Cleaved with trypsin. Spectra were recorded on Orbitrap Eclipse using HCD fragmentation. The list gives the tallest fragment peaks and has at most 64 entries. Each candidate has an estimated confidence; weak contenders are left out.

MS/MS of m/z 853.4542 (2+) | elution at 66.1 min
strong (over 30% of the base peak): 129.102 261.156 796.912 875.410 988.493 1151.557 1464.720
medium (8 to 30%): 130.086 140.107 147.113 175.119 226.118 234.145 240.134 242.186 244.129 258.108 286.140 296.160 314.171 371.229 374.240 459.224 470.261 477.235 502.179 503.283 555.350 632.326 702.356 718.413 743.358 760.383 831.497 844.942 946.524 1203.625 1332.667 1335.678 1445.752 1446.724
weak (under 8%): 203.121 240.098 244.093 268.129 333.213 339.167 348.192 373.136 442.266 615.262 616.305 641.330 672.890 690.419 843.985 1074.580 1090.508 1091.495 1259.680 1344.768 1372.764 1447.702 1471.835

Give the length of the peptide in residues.
13 amino acid residues.

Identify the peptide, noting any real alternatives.
IKEK(+56.03)YIDQEELNK
Conf.: good, 90%
Lower-ranked matches: n/a

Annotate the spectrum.
y1 +K at 147.113 | y2 +N at 261.156 | y3 +L at 374.240 | y4 +E at 503.283 | y5 +E at 632.326 | y6 +Q at 760.383 | y7 +D at 875.410 | y8 +I at 988.493 | y9 +Y at 1151.557 | y10 +K(+56.03) at 1335.678 | y11 +E at 1464.720 | y12 2+ +K at 796.912 | b2 +IK at 242.186 | b3 +E at 371.229 | b4 +K(+56.03) at 555.350 | b5 +Y at 718.413 | b6 +I at 831.497 | b7 +D at 946.524 | b8 +Q at 1074.580 | b9 +E at 1203.625 | b10 +E at 1332.667 | b11 +L at 1445.752 | y1-H2O at 129.102 | y1-NH3 at 130.086 | y2-NH3 at 244.129 | y6-NH3 at 743.358 | y11-NH3 at 1447.702 | a5 at 690.419 | p-NH3 2+ at 844.942 | internal-QE-H2O at 240.098 | internal-DQ at 244.093 | internal-QE at 258.108 | internal-EK(+56.03)-H2O at 296.160 | internal-EK(+56.03) at 314.171 | internal-K(+56.03)Y at 348.192 | internal-DQE at 373.136 | internal-KEK(+56.03) at 442.266 | internal-EK(+56.03)Y-H2O at 459.224 | internal-EK(+56.03)Y at 477.235 | internal-DQEE at 502.179

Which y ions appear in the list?
y1, y2, y3, y4, y5, y6, y7, y8, y9, y10, y11 and y12.

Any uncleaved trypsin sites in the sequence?
n = 1; after K2.

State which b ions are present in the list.
b2, b3, b4, b5, b6, b7, b8, b9, b10 and b11.

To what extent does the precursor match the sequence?
Computed m/z 853.4540, giving +0.3 ppm error.